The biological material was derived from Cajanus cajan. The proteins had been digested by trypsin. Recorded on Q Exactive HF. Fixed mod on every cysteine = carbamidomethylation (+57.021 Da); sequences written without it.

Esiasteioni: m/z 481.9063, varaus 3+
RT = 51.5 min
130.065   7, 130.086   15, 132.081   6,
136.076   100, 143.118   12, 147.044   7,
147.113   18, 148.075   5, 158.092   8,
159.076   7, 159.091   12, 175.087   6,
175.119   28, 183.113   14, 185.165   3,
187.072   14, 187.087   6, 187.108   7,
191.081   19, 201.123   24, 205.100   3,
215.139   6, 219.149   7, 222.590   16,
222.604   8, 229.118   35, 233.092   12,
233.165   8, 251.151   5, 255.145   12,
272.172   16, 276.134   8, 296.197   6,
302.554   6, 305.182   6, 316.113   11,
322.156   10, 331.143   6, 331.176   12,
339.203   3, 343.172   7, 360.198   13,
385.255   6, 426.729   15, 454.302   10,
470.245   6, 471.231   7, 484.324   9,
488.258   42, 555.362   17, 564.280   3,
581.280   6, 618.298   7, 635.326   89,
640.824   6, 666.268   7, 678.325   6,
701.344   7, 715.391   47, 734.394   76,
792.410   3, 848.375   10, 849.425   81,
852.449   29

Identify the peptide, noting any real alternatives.
1. YGEEIHCAVIPR | 0.99

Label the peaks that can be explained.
{"136.076": "Y immonium", "158.092": "y1-NH3", "175.119": "y1", "255.145": "y2-NH3", "272.172": "y2", "316.113": "GEE internal", "331.143": "CAV internal", "385.255": "y3", "426.729": "y7²⁺", "484.324": "y4", "555.362": "y5", "640.824": "y11²⁺", "715.391": "y6", "852.449": "y7"}

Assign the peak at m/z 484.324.
Identity of m/z 484.324: y4 - the last 4 residues (VIPR), charge 1+.

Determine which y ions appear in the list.
y1, y2, y3, y4, y5, y6, y7 and y11.

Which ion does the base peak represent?
Ion Y immonium is the peak at m/z 136.076: the immonium ion of tyrosine.